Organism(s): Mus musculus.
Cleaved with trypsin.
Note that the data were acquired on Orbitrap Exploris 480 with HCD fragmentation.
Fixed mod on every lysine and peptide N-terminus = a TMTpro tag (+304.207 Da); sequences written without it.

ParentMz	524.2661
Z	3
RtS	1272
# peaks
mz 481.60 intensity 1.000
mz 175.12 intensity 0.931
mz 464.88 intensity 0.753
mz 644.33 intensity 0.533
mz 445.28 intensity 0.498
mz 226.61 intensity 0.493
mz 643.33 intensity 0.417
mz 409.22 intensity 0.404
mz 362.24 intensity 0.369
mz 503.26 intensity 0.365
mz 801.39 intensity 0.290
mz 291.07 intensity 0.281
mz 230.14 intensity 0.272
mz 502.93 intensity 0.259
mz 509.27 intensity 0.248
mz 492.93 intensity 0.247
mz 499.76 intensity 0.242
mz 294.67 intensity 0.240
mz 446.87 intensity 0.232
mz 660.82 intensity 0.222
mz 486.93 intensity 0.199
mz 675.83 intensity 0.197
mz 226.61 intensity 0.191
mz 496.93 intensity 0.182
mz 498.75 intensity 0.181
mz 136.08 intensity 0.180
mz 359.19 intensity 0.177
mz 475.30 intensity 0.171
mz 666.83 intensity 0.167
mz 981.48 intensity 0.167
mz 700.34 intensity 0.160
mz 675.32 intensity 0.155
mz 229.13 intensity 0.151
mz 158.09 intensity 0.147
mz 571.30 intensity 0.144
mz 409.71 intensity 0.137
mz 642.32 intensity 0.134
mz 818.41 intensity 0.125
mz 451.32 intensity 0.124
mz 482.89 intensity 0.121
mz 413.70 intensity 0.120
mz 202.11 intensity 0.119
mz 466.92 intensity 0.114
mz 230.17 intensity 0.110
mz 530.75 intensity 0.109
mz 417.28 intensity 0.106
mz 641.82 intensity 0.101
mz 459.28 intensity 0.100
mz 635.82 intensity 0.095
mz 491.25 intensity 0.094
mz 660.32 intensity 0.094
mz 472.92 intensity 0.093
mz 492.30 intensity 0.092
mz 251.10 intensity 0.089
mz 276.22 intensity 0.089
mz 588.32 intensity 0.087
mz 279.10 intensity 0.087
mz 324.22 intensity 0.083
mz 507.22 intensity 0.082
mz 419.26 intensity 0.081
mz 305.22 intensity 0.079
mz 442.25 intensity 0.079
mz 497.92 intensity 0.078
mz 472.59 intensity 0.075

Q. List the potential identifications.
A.
1. GM[Oxidation]PM[Oxidation]TEEQRR 90%

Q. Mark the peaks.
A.
y1-NH3	158.09
y1	175.12
y3++	230.14
y4++	294.67
cleaved tag	305.22
y5++	359.19
b1	362.24
y6++	409.71
y3-NH3	442.25
b2-CH4SO	445.28
y3	459.28
prec-CH4SO+++	502.93
prec-CH4SO+++ isotope	503.26
b2	509.27
y4-NH3	571.30
y4	588.32
y5-NH3	700.34
y6-NH3	801.39
y6	818.41